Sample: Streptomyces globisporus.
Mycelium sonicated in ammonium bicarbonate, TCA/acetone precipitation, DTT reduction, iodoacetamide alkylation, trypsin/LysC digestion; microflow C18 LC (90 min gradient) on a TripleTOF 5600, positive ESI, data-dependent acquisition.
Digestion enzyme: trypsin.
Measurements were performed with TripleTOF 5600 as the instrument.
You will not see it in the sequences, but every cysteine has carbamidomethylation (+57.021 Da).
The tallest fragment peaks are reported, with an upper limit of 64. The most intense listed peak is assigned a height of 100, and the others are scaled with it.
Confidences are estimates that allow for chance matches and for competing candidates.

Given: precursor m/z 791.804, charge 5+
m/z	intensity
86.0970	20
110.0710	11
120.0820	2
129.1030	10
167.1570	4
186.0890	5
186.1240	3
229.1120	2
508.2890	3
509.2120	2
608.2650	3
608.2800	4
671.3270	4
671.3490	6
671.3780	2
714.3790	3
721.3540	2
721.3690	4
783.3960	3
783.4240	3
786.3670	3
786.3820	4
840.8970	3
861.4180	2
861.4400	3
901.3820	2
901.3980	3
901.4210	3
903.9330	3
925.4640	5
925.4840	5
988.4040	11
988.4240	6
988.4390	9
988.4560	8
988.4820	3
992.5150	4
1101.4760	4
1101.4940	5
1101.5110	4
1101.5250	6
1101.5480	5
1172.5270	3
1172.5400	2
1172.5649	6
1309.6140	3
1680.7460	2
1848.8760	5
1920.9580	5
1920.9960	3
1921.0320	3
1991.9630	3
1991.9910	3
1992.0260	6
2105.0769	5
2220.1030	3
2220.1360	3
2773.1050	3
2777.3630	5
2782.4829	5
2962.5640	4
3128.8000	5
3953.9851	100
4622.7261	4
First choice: [Carbamyl]-AAAHDVLSALGKSDELLDIALKLEEHALSDDYFVSR
Chance of being right: 35%
Could also be: something else - 65%
Fragment annotation:
86.0970	20	imm L/I
110.0710	11	imm H
120.0820	2	imm F
129.1030	10	?
167.1570	4	?
186.0890	5	b_2
186.1240	3	?
229.1120	2	?
508.2890	3	y_4
509.2120	2	b_5
608.2650	3	?
608.2800	4	b_6
671.3270	4	?
671.3490	6	y_5
671.3780	2	?
714.3790	3	?
721.3540	2	?
721.3690	4	b_7
783.3960	3	?
783.4240	3	?
786.3670	3	?
786.3820	4	y_6
840.8970	3	y_14²⁺
861.4180	2	b_9-H2O
861.4400	3	?
901.3820	2	?
901.3980	3	y_7
901.4210	3	?
903.9330	3	?
925.4640	5	b_18²⁺
925.4840	5	?
988.4040	11	?
988.4240	6	?
988.4390	9	y_8
988.4560	8	?
988.4820	3	y_17-NH3²⁺
992.5150	4	b_10
1101.4760	4	?
1101.4940	5	?
1101.5110	4	?
1101.5250	6	y_9
1101.5480	5	?
1172.5270	3	?
1172.5400	2	?
1172.5649	6	y_10
1309.6140	3	y_11
1680.7460	2	?
1848.8760	5	?
1920.9580	5	?
1920.9960	3	y_35²⁺
1921.0320	3	?
1991.9630	3	?
1991.9910	3	?
1992.0260	6	?
2105.0769	5	?
2220.1030	3	?
2220.1360	3	?
2773.1050	3	?
2777.3630	5	?
2782.4829	5	?
2962.5640	4	?
3128.8000	5	?
3953.9851	100	?
4622.7261	4	?